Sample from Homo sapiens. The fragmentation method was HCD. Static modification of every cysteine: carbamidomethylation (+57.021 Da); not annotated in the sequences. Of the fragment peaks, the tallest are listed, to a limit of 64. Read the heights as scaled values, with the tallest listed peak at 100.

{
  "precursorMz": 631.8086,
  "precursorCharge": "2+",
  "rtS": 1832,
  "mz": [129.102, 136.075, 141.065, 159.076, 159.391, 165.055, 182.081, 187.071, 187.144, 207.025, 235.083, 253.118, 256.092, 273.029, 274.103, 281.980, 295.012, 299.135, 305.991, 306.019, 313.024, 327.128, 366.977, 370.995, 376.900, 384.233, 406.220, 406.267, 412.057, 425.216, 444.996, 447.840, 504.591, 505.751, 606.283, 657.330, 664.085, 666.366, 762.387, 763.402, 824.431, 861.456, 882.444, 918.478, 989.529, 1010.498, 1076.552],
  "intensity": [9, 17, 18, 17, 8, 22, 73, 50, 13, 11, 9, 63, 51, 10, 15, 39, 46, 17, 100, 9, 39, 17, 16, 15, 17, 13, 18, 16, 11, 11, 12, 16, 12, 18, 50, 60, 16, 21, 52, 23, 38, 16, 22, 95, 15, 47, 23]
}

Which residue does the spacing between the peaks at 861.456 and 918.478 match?
Spacing 57.022 -> glycine (G), residue mass 57.021.

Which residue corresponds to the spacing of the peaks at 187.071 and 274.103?
Observed difference: 87.032. Matching residue: serine (S). Residue mass: 87.032.

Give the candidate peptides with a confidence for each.
ADSAGVRPGAQAY 99%

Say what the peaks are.
imm Y = 136.075, a2 = 159.076, y1 = 182.081, b2 = 187.071, y2 = 253.118, b3-H2O = 256.092, b3 = 274.103, b4-H2O = 327.128, int AGVR = 384.233, int PGAQA = 425.216, b11^2 = 505.751, y6 = 606.283, b7 = 657.330, y7 = 762.387, y8 = 861.456, b10 = 882.444, y9 = 918.478, b11 = 1010.498, y11 = 1076.552

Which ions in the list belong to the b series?
b2, b3, b7, b10 and b11.

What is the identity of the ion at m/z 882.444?
At m/z 882.444 the ion is b10, which denotes the first 10 residues (ADSAGVRPGA), charge 1+.